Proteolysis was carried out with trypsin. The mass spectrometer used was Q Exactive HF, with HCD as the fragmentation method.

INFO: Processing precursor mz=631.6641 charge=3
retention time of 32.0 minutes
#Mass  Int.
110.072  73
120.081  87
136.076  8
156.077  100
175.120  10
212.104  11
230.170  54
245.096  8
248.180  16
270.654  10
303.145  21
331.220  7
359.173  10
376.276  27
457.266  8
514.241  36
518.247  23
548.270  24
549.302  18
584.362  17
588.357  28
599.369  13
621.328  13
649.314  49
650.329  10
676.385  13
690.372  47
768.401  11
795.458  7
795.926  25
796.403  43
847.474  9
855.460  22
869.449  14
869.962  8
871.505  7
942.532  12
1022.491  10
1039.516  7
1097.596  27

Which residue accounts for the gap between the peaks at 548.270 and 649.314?
A residue mass of 101.048, that of threonine (T), matches the observed gap of 101.044.

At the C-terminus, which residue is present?
Histidine, H.

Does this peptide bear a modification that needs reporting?
Yes, this peptide has a TMT 6/10/11-plex tag on the N-terminus, carbamidomethylation on C3 and a TMT 6/10/11-plex tag on K8.

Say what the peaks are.
Imm-H at 110.07 | Imm-F at 120.08 | y1 at 156.08 | internal PN at 212.10 | intact tag at 230.17 | y2 at 303.15 | b1 at 331.22 | internal PNF at 359.17 | y4 at 514.24 | b3 at 548.27 | y7²⁺ at 549.30 | internal PEK[TMT6plex] at 584.36 | a4 at 621.33 | b4 at 649.31 | b8²⁺ at 690.37 | internal PEK[TMT6plex]PN at 795.46 | b10²⁺ at 795.93 | b11²⁺ at 869.45 | y5 at 871.51 | internal PEK[TMT6plex]PNF at 942.53 | b7 at 1022.49 | y7 at 1097.60

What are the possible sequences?
1. [TMT6plex]-TGC[Carbamidomethyl]TFPEK[TMT6plex]PNFH: secure

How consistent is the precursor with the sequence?
Expected m/z 631.6625; deviation +2.5 ppm.

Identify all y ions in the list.
y1, y2, y4, y5 and y7.

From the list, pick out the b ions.
b1, b3, b4, b7, b8, b10 and b11.

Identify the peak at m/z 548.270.
Ion b3 is the peak at m/z 548.270: the first 3 residues (TGC), charge 1+.